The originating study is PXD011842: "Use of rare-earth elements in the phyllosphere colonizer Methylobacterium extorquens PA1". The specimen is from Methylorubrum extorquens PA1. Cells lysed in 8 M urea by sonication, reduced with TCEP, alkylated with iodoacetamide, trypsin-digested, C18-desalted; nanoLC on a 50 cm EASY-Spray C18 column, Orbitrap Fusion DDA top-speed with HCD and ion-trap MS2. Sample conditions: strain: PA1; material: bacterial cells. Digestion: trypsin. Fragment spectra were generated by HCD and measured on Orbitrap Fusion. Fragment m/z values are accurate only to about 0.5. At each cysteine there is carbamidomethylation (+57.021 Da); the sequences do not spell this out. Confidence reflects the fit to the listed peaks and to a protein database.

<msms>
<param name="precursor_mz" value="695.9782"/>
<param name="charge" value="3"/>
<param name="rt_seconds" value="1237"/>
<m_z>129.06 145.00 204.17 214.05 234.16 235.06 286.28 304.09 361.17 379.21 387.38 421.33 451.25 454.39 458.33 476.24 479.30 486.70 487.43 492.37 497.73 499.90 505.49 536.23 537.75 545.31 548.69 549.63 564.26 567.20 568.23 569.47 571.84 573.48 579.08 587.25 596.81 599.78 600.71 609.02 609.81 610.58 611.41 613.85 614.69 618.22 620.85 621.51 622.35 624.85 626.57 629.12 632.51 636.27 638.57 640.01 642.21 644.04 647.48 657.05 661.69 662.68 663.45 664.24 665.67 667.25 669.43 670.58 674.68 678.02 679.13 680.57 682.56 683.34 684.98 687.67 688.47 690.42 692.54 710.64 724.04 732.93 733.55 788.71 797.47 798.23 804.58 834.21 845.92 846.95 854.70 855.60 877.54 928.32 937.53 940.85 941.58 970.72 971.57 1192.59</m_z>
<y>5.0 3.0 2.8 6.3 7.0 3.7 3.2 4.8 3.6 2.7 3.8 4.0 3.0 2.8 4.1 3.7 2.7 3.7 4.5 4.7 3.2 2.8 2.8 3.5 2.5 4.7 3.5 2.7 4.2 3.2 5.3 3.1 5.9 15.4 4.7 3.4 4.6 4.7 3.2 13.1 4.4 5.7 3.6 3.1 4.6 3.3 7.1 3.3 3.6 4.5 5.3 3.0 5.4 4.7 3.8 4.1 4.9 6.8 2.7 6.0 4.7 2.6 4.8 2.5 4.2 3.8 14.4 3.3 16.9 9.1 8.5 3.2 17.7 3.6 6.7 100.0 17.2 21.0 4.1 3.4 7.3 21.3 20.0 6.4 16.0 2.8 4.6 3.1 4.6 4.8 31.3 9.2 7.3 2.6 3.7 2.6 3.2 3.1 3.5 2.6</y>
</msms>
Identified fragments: 854.70: y16^2, 732.93: y14^2, 682.56: y13^2, 797.47: y15^2, 573.48: y11^2, 609.02: y12^2, 234.16: y2, 492.37: y4, 622.35: b6, 145.00: b2, 379.21: b4
First choice: SGSM(ox)NETFAGRQPSGAEESK
P(correct): 99%
PTMs: oxidation on M4 | Chemical formula: C83H132N26O35S | Calculated monoisotopic mass: 2084.9069 Da | Explained intensity: 20% | Backbone bonds with an ion: 9 of 19 | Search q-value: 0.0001 | Order taken from the database: S1-G2, S3-M4, G10-A16, S19-K20